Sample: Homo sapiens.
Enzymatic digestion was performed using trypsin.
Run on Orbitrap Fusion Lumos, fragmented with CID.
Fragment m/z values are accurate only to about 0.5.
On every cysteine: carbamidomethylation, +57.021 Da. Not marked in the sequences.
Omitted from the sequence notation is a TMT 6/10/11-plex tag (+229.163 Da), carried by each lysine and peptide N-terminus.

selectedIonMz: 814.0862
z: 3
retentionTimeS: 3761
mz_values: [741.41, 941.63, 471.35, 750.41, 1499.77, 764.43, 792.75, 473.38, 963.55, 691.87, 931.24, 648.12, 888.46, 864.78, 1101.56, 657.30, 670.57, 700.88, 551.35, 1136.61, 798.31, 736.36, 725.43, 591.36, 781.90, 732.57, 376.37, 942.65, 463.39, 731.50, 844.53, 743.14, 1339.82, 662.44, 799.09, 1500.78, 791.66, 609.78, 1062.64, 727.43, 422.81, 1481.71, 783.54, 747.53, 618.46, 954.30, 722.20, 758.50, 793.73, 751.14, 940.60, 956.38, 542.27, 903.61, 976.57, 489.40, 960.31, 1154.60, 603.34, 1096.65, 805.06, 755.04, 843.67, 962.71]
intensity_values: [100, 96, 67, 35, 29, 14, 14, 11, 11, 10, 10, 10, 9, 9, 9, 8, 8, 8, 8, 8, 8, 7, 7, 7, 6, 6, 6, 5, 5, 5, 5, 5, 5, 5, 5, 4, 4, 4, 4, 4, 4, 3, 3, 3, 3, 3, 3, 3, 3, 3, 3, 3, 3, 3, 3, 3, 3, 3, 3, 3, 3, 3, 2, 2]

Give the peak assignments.
376.37 y1 | 489.40 y2 | 618.46 y3 | 747.53 y4 | 844.53 y5 | 422.81 y5^2 | 941.63 y6 | 1339.82 y10 | 670.57 y10^2 | 1101.56 b8 | 551.35 b8^2 | 657.30 b10^2 | 700.88 b11^2 | 1499.77 b12 | 750.41 b12^2 | 976.57 b16^2 | 691.87 b11-H2O^2 | 1481.71 b12-H2O | 741.41 b12-H2O^2 | 471.35 y2-H2O or y6^2 | 942.65 y6+i | 1500.78 b12+i

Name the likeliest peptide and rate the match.
1) GHDLM[Oxidation]SNTPDSVPPEELK, firm, 99%

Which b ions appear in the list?
b8, b10, b11, b12 and b16.

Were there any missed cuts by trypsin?
Zero missed sites.